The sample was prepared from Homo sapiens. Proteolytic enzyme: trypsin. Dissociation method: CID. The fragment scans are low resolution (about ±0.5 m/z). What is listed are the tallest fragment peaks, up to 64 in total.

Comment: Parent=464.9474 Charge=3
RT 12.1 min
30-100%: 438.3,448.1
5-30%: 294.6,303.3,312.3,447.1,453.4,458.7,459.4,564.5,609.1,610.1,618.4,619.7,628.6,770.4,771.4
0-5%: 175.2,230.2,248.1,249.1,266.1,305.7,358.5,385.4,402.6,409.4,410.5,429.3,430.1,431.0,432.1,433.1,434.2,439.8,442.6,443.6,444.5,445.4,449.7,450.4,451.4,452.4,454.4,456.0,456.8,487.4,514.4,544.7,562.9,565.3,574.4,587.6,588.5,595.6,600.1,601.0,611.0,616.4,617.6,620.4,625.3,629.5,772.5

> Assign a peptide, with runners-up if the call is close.
HQK(tmt)PVLTGQR (confident, 98%)

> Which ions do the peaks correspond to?
b2-NH3+ = 249.1; b2+ = 266.1; y2+ = 303.3; b3++ = 312.3; y8++ = 564.5; y5+ = 574.4; y9++ = 628.6; y7+ = 770.4; y7+ isotope = 771.4